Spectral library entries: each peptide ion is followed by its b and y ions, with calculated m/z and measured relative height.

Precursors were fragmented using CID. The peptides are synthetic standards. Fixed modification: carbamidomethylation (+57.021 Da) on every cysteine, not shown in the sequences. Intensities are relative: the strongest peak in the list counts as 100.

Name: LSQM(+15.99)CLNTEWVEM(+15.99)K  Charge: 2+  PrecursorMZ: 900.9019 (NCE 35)
294.148	15 "y2"
329.182	2 "b3"
423.191	44 "y3"
469.718	1 "y7^2+"
476.217	12 "b4"
522.259	59 "y4"
583.282	1 "y9^2+"
636.248	12 "b5"
663.297	3 "y10^2+"
708.339	100 "y5"
736.815	14 "y11^2+"
749.332	21 "b6"
800.844	60 "y12^2+"
837.381	45 "y6"
844.360	22 "y13^2+"
863.375	26 "b7"
938.429	50 "y7"
964.423	12 "b8"
1052.472	96 "y8"
1093.465	28 "b9"
1165.556	36 "y9"
1279.545	32 "b10"
1325.586	51 "y10"
1378.613	58 "b11"
1472.622	29 "y11"
1507.656	19 "b12"
1600.680	1 "y12"
1654.691	9 "b13"

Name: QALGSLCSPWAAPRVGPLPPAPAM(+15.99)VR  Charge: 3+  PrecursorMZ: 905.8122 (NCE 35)
274.187	1 "y2"
295.160	1 "y5^2+"
313.187	3 "b3"
330.679	1 "y6^2+"
370.208	2 "b4"
379.205	1 "y7^2+"
421.223	2 "y3"
427.731	17 "y8^2+"
457.241	1 "b5"
484.273	1 "y9^2+"
492.260	1 "y4"
532.800	1 "y10^2+"
561.310	2 "y11^2+"
570.325	5 "b6"
589.313	3 "y5"
660.350	2 "y6"
688.895	2 "y13^2+"
730.355	4 "b7"
737.422	45 "y14^2+"
748.377	4 "b14^2+"
757.403	6 "y7"
772.940	59 "y15^2+"
808.459	24 "y16^2+"
817.387	8 "b8"
826.422	3 "b16^2+"
854.455	25 "y8"
874.949	7 "b17^2+"
901.498	1 "y17^2+"
914.440	1 "b9"
931.491	4 "b18^2+"
950.025	100 "y18^2+"
967.539	1 "y9"
980.017	5 "b19^2+"
993.541	65 "y19^2+"
1028.543	2 "b20^2+"
1064.592	7 "y10"
1073.556	93 "y20^2+"
1100.519	2 "b10"
1112.588	2 "b22^2+"
1121.614	14 "y11"
1130.098	34 "y21^2+"
1171.556	7 "b11"
1173.614	24 "y22^2+"
1202.125	58 "y23^2+"
1220.682	2 "y12"
1221.625	1 "b24^2+"
1242.594	6 "b12"
1258.667	32 "y24^2+"
1271.159	2 "b25^2+"
1339.646	1 "b13"
1376.783	1 "y13"
1473.836	1 "y14"
1495.747	1 "b14"
1544.873	1 "y15"
1594.816	1 "b15"
1615.910	1 "y16"
1651.837	1 "b16"
1748.890	1 "b17"
1801.989	1 "y17"
1861.974	1 "b18"

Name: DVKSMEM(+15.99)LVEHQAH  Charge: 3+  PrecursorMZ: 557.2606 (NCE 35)
156.077	2 "y1"
172.102	2 "b3^2+"
178.090	1 "y3^2+"
215.103	12 "b2"
227.114	9 "y2"
246.619	10 "y4^2+"
281.139	2 "b5^2+"
311.141	8 "y5^2+"
343.198	8 "b3"
355.172	13 "y3"
417.217	14 "y7^2+"
419.178	17 "b7^2+"
430.230	11 "b4"
475.720	18 "b8^2+"
490.735	32 "y8^2+"
492.231	54 "y4"
555.256	1 "y9^2+"
561.270	1 "b5"
620.776	8 "y10^2+"
621.274	71 "y5"
658.305	20 "b11^2+"
664.292	100 "y11^2+"
690.313	39 "b6"
720.342	31 "y6"
722.334	30 "b12^2+"
728.340	96 "y12^2+"
757.853	57 "b13^2+"
833.426	12 "y7"
837.348	27 "b7"
950.432	21 "b8"
980.462	3 "y8"
1049.501	2 "b9"
1109.504	1 "y9"
1178.543	2 "b10"
1315.602	1 "b11"

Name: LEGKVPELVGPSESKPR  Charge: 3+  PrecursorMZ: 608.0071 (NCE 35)
175.119	1 "y1"
214.629	2 "b4^2+"
243.134	13 "b2"
244.153	4 "y4^2+"
264.163	1 "b5^2+"
272.172	6 "y2"
300.155	1 "b3"
352.190	3 "y6^2+"
377.211	3 "b7^2+"
400.267	5 "y3"
400.717	19 "y7^2+"
428.250	6 "b4"
429.227	41 "y8^2+"
433.753	4 "b8^2+"
478.762	8 "y9^2+"
483.287	4 "b9^2+"
487.299	14 "y4"
527.319	53 "b5"
535.304	12 "y10^2+"
560.324	5 "b11^2+"
599.825	45 "y11^2+"
603.840	1 "b12^2+"
616.341	6 "y5"
648.351	46 "y12^2+"
697.886	34 "y13^2+"
703.373	9 "y6"
711.877	2 "b14^2+"
753.414	7 "b7"
761.933	8 "y14^2+"
775.925	15 "b15^2+"
790.444	100 "y15^2+"
800.426	22 "y7"
824.451	6 "b16^2+"
854.965	24 "y16^2+"
857.448	27 "y8"
866.498	11 "b8"
956.516	3 "y9"
965.567	12 "b9"
1022.588	8 "b10"
1069.600	9 "y10"
1119.641	1 "b11"
1198.643	1 "y11"
1335.715	1 "b13"
1394.764	1 "y13"

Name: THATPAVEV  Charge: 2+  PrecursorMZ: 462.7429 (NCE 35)
239.114	1 "b2"
247.129	23 "y2"
310.151	1 "b3"
339.682	11 "b7^2+"
346.197	4 "y3"
404.203	100 "b8^2+"
411.199	7 "b4"
412.219	2 "y8^2+"
417.234	1 "y4"
508.251	1 "b5"
514.287	6 "y5"
579.289	6 "b6"
615.335	1 "y6"
678.357	63 "b7"
686.372	1 "y7"
807.400	36 "b8"